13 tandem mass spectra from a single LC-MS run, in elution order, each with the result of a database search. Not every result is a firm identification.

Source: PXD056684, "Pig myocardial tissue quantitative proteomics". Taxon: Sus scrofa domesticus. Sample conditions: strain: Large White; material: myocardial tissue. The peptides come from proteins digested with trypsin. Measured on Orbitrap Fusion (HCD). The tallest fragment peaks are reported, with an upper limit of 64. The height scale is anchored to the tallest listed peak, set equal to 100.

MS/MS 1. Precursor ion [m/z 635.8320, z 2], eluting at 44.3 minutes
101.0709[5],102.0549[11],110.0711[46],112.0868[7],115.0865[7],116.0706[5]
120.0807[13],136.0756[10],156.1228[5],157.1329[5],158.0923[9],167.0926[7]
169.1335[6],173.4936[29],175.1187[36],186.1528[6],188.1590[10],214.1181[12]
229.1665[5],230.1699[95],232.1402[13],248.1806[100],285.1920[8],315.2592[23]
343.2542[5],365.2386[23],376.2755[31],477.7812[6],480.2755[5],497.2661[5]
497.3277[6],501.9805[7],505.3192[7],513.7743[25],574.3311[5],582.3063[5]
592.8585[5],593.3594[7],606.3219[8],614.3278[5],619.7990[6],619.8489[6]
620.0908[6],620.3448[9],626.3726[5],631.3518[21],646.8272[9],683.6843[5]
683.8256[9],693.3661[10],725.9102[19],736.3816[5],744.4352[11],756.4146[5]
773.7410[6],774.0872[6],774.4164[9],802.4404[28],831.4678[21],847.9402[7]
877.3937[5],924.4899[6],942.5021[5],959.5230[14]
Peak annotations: -
Leading candidate: no peptide assigned

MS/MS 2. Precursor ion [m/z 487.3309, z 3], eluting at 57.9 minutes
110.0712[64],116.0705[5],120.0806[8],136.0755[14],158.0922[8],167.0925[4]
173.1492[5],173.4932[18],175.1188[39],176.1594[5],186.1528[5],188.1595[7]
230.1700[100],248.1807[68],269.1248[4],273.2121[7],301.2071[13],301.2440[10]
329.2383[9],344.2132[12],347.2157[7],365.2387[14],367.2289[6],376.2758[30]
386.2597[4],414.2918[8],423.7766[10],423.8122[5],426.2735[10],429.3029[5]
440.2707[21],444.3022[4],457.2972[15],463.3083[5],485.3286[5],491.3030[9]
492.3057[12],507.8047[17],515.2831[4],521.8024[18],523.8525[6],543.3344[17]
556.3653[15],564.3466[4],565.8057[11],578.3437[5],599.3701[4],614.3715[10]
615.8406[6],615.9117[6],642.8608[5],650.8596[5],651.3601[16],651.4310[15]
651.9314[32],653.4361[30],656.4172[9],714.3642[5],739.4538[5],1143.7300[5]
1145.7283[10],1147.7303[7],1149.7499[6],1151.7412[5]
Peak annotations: 376.2758 [y1], 423.8122 [y3++], 523.8525 [y5++], 301.2071 [b1], 414.2918 [b2], 485.3286 [b3], 614.3715 [b4], 273.2121 [a1], 230.1700 [cleaved tag]
Leading candidate: (+229.16)-AIAEIK(+229.16)K(+229.16) - low, 55%; (+229.16)-ALELK(+229.16)AK(+229.16) - very low, 10%

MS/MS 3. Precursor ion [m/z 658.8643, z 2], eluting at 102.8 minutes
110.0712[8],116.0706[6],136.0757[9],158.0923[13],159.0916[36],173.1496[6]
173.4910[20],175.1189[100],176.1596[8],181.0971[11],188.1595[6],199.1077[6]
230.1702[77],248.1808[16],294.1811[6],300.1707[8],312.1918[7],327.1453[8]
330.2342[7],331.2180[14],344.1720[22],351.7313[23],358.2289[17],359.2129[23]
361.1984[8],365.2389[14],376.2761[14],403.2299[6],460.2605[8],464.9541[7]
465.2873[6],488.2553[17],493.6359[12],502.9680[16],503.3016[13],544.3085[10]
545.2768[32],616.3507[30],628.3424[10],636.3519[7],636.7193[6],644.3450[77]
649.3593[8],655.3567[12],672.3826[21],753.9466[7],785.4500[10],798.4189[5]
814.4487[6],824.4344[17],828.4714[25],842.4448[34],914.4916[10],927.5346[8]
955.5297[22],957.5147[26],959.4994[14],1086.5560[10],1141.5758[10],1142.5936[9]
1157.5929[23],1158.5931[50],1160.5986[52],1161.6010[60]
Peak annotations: 175.1189 [y1], 361.1984 [y2], 672.3826 [y5], 828.4714 [y7], 957.5147 [y8], 359.2129 [b1], 488.2553 [b2], 545.2768 [b3], 644.3450 [b4], 842.4448 [b6], 955.5297 [b7], 158.0923 [y1-NH3], 344.1720 [y2-NH3], 655.3567 [y5-NH3], 824.4344 [b6-H2O], 331.2180 [a1], 460.2605 [a2], 616.3507 [a4], 814.4487 [a6], 927.5346 [a7], 649.3593 [precursor-H2O++], 181.0971 [internal PT-H2O], 199.1077 [internal PT], 294.1811 [internal PTL-H2O], 300.1707 [internal LW], 312.1918 [internal PTL], 159.0916 [imm. W], 230.1702 [cleaved tag]
Leading candidate: (+229.16)-EEGVPTLWR isolated at M+1 - fairly high, 90%
Matched intensity: 57%
Residues the ladder does not order: P5-T6

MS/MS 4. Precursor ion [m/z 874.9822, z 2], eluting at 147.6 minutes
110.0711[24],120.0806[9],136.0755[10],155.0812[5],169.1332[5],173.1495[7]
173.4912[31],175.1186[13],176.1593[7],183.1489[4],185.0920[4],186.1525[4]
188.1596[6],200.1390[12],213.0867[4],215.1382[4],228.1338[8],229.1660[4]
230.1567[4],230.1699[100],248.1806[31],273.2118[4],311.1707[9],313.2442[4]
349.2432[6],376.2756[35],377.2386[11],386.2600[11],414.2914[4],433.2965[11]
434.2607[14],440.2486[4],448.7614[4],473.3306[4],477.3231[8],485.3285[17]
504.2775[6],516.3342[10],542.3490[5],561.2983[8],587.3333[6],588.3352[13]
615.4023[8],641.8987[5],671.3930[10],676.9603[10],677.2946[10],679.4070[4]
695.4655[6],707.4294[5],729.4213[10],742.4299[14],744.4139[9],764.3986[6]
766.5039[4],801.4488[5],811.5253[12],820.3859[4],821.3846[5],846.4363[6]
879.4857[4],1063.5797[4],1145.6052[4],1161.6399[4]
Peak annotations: -
Leading candidate: none found

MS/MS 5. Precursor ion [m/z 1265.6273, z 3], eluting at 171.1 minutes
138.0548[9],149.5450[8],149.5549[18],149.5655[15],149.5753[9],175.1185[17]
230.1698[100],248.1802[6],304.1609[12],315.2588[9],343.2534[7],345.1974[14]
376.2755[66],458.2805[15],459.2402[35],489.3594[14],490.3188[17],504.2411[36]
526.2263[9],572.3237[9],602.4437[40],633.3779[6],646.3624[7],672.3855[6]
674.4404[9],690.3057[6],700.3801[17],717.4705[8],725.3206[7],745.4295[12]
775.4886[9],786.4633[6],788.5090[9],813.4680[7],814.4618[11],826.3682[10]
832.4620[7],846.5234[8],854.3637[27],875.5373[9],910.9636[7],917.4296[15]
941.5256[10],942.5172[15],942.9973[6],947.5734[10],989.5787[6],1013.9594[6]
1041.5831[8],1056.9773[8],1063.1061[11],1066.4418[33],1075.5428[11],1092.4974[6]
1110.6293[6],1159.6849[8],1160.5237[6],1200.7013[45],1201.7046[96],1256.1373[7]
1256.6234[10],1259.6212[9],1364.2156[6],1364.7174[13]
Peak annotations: -
Leading candidate: not identified

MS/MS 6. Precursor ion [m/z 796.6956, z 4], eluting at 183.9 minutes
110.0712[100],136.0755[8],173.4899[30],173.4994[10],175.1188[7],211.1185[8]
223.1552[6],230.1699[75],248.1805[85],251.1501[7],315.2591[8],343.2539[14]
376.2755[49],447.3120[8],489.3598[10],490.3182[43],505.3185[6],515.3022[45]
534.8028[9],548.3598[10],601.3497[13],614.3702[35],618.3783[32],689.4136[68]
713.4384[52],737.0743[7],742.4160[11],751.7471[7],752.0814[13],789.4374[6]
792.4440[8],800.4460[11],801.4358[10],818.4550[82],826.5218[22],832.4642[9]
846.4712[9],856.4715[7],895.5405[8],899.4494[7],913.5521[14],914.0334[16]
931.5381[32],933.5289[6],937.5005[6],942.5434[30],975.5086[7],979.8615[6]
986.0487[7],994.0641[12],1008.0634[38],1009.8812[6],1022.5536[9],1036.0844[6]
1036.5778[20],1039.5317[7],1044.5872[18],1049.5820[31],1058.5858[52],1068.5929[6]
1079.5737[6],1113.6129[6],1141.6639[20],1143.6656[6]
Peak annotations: 175.1188 [y1], 1079.5737 [y9], 1141.6639 [b9], 1113.6129 [y20-NH3++], 1044.5872 [b18-NH3++], 792.4440 [precursor-NH3++++], 230.1699 [cleaved tag]
Leading candidate: (+229.16)-NAREAGLSLISRRPLGPSWPEAPVQPR - very low, 15%; (+229.16)-RVDLLQLMINSQNSK(+229.16)EMDPHK(+229.16) - very low, 10%

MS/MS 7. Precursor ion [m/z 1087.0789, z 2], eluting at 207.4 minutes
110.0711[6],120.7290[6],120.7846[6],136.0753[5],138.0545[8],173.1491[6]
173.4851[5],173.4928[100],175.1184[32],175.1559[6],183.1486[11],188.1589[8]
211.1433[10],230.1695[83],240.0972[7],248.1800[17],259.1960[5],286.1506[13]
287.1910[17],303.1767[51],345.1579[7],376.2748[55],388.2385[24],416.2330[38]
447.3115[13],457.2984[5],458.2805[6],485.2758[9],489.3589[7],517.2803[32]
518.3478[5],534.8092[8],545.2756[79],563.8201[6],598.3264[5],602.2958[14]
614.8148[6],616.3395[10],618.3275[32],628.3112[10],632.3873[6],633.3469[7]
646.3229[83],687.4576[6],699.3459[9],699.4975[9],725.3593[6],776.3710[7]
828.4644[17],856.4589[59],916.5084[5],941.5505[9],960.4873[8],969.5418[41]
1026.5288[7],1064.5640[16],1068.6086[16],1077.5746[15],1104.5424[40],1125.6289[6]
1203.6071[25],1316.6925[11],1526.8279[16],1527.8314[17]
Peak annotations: -
Leading candidate: not identified
Seems to contain ions of: (+229.16)-GEETPIIVGSALC(+57.02)ALEQR (2+), giving 175.1184 [y1], 303.1767 [y2], 416.2330 [b2], 545.2756 [b3], 616.3395 [y5], 646.3229 [b4], 776.3710 [y6], 856.4589 [b6], 960.4873 [y8], 969.5418 [b7], 1068.6086 [b8], 1104.5424 [y10], 1125.6289 [b9], 1203.6071 [y11], 1316.6925 [y12], 1526.8279 [y14]

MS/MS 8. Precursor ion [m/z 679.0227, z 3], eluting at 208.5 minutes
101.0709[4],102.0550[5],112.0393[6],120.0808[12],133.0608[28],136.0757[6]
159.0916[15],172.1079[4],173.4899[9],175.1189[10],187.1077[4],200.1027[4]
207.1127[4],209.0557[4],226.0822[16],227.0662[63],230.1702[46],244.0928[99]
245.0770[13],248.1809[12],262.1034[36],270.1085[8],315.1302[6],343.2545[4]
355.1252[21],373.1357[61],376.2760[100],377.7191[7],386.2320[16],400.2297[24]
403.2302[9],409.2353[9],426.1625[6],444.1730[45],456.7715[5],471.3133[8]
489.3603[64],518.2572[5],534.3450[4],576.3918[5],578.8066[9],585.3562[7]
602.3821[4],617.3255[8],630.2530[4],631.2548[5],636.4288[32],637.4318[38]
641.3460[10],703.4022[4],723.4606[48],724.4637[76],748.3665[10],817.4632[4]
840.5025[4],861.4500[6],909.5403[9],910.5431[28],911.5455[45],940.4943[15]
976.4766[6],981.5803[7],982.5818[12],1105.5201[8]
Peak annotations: -
Leading candidate: unidentified
Seems to contain ions of: (+229.16)-APQDLADLAAYTSLK(+229.16) (3+), giving 376.2760 [y1], 489.3603 [y2], 576.3918 [y3], 641.3460 [b4], 840.5025 [y5], 911.5455 [y6], 940.4943 [b7], 982.5818 [y7]

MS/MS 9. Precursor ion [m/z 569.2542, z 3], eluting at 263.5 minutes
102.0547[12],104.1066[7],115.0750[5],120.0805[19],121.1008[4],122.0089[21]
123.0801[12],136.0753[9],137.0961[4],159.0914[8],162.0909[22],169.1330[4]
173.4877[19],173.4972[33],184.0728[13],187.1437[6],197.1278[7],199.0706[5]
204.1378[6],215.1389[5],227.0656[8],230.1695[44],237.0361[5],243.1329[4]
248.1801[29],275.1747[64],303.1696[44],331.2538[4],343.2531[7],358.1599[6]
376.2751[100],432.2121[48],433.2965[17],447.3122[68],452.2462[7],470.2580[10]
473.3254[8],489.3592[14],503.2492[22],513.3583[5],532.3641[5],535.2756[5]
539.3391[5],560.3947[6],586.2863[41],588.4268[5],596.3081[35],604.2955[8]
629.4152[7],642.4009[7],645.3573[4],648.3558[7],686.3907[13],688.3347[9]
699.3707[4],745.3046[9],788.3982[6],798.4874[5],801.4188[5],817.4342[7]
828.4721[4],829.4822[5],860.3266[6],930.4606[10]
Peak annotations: -
Leading candidate: unassigned

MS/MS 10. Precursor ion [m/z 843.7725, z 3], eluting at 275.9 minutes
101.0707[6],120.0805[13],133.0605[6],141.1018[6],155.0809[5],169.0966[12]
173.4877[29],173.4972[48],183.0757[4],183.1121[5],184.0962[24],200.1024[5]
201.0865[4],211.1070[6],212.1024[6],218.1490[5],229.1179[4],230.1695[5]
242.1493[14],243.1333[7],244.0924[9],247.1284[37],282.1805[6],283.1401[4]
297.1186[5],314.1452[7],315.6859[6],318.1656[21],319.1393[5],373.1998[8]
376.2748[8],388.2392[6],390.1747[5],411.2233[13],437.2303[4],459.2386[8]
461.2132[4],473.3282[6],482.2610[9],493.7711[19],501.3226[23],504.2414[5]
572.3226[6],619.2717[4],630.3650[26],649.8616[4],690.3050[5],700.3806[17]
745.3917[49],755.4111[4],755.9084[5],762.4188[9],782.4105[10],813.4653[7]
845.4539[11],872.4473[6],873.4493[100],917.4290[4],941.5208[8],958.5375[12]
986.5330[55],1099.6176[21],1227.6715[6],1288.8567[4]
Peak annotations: -
Leading candidate: unknown
Seems to contain ions of: (+229.16)-NDLQLQVQAEQDNLADAEER (3+), giving 459.2386 [b2], 504.2414 [y4], 572.3226 [b3], 619.2717 [y5], 690.3050 [y6], 700.3806 [b4], 813.4653 [b5], 917.4290 [y8], 941.5208 [b6]

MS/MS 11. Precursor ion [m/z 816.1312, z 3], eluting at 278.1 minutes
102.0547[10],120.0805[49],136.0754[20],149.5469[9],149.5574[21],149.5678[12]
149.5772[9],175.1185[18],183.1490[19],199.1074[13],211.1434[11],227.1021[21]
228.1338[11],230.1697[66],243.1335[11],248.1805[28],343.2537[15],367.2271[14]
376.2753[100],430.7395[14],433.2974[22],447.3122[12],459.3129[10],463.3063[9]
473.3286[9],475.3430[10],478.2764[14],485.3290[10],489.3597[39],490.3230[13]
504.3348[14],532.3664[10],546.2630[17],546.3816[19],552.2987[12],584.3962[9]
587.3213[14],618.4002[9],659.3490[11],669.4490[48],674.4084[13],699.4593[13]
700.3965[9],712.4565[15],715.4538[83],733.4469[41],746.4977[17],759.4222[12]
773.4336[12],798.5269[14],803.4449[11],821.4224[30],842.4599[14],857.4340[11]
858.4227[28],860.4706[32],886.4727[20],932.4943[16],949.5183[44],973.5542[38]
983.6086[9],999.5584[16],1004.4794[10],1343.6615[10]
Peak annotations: -
Leading candidate: no peptide assigned

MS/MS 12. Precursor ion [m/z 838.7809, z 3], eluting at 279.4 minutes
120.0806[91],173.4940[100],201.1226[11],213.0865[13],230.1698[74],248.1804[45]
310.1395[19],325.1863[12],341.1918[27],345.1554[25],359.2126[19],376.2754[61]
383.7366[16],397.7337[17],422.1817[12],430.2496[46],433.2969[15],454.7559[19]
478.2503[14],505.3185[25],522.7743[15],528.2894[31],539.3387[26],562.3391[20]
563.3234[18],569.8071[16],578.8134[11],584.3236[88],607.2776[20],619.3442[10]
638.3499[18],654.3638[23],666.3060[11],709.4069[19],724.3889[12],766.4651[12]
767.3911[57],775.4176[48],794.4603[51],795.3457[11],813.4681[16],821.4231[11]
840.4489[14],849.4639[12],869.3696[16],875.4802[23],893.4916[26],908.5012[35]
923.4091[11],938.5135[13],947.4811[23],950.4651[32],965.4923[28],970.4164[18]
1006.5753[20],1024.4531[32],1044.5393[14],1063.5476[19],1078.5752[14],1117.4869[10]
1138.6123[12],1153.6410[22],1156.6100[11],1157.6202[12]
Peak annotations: -
Leading candidate: no reliable match
Seems to contain ions of: (+229.16)-NFFEPTLLSNVTQEMLC(+57.02)SR (3+), giving 422.1817 [y3], 638.3499 [b3], 666.3060 [y5], 767.3911 [b4], 795.3457 [y6], 923.4091 [y7], 965.4923 [b6], 1024.4531 [y8], 1078.5752 [b7]

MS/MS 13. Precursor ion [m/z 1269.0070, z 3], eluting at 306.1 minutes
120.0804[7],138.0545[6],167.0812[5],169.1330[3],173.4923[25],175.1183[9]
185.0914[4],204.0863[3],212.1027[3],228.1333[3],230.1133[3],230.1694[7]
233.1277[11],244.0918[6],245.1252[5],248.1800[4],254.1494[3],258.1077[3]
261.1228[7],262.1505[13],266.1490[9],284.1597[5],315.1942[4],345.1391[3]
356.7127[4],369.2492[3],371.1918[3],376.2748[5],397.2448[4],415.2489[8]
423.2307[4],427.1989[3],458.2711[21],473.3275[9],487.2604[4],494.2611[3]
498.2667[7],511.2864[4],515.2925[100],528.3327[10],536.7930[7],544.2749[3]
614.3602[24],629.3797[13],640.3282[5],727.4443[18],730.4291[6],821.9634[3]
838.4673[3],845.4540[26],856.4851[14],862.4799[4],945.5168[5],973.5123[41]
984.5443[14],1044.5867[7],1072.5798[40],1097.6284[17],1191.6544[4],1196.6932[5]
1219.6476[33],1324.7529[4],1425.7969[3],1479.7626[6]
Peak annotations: -
Leading candidate: unknown